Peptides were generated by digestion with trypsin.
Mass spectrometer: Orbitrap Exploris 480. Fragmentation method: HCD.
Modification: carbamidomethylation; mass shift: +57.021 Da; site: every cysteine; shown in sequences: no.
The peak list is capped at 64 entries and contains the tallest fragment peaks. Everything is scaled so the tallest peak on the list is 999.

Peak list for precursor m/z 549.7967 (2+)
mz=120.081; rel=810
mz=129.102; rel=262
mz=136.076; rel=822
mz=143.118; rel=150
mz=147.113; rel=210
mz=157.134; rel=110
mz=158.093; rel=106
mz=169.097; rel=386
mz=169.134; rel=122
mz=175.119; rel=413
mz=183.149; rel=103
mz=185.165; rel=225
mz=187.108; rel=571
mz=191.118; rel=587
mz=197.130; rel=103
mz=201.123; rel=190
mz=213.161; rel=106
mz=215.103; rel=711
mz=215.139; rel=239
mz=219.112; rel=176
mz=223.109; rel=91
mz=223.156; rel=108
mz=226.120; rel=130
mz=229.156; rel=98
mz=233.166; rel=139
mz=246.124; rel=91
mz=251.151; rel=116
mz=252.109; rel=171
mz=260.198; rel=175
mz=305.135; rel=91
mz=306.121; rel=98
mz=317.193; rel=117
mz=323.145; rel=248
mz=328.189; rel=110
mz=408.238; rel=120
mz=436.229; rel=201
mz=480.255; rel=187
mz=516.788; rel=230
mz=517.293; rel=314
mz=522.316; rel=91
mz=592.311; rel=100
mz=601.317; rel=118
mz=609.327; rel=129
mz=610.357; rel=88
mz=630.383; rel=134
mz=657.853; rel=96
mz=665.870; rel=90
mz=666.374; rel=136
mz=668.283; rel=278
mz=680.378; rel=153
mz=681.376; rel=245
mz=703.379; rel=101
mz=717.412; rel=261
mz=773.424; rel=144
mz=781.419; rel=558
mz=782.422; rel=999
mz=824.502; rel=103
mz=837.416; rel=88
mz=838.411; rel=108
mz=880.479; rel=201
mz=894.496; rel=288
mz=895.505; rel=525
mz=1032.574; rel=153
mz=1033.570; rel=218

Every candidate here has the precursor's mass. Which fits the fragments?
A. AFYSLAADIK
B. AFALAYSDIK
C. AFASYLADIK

Answer A: AFYSLAADIK. The b and y ions that match come to 7 for A, 4 for B and 4 for C.

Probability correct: 99%
Fragment ions:
147.11 y(1)
260.20 y(2)
517.29 y(5)
630.38 y(6)
717.41 y(7)
880.48 y(8)
219.11 b(2)
129.10 y(1)-H2O
191.12 a(2)
120.08 imm F
136.08 imm Y
Probably co-isolated: VDVIANHITSLYAAR (3+, m/z 548.30): y(1) 175.12, b(2) 215.10, y(3) 317.19, y(4) 480.26, y(6) 680.38, y(7) 781.42